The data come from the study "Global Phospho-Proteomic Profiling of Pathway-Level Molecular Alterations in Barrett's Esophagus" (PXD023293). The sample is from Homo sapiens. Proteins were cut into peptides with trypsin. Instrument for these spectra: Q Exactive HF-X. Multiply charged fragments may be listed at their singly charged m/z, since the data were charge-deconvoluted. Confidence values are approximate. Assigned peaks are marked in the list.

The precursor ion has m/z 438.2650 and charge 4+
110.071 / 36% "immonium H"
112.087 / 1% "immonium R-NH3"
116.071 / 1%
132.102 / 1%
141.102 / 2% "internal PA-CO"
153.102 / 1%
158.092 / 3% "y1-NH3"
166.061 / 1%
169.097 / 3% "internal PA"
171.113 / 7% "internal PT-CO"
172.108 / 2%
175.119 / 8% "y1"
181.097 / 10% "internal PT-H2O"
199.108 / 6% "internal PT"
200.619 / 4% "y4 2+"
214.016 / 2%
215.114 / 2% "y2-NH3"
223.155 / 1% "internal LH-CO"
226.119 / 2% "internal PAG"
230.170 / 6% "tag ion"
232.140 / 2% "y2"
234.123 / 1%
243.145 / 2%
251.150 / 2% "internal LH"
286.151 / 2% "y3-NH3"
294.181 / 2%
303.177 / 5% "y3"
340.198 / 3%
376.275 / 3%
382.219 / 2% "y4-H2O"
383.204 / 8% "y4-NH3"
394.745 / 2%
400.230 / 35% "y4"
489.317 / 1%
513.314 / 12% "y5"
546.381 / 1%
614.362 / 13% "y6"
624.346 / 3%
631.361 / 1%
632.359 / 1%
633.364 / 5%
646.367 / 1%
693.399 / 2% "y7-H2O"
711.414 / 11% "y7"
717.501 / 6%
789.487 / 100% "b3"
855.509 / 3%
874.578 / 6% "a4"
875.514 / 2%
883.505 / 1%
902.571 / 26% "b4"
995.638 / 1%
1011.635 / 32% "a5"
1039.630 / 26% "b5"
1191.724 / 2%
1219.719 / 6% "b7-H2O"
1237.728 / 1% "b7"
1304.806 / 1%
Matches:
1) (tmt)-K(tmt)SDLHPTLPAGR (99%)
Modified residues: a TMT 6/10/11-plex tag on the N-terminus and a TMT 6/10/11-plex tag on K1 | Precursor mass error: +0.3 ppm | Explained intensity: 88% | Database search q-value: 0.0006 | Measured neutral mass: 1749.031 Da | Order not fixed by the main ion series: K1-D3